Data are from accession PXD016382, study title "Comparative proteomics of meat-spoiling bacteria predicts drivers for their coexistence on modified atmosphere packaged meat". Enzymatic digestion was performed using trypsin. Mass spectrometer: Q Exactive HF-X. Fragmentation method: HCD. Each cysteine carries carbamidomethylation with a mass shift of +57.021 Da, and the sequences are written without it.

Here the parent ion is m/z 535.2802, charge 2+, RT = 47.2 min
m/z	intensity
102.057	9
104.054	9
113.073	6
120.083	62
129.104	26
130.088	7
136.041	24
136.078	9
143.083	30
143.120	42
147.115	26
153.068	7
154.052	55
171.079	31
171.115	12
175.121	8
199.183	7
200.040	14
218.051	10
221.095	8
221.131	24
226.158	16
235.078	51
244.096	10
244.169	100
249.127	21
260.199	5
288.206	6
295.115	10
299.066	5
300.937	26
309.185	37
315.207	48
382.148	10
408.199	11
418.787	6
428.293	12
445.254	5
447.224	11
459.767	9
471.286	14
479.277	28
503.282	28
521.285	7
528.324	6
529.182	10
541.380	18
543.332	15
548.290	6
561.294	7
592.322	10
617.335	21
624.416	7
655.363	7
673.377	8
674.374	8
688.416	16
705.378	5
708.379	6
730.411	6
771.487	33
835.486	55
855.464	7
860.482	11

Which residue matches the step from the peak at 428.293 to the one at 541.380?
The residue matching the gap of 113.087 is leucine or isoleucine (L/I), residue mass 113.084.

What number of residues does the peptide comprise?
9 residues.

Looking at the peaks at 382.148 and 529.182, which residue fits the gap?
Gap of 147.034 observed, consistent with residue mass 147.035 for methionine (M) with oxidation.

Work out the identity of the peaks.
244.17  y2
120.08  F immonium
835.49  y7
235.08  b2
315.21  y3
771.49  y7-CH4SO
171.08  b2-CH4SO
503.28  prec-CH4SO²⁺
129.10  y1-H2O
147.12  y1
541.38  y5
226.16  y2-H2O
688.42  y6
428.29  y4
408.20  internal-FM(+15.99)L
529.18  b4
382.15  b3
104.05  M immonium
130.09  y1-NH3
521.29  internal-FM(+15.99)LL
624.42  y6-CH4SO
445.25  internal-M(+15.99)LLA

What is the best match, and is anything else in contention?
1. SM(+15.99)FM(+15.99)LLAPK 99%

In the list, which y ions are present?
y1, y2, y3, y4, y5, y6 and y7.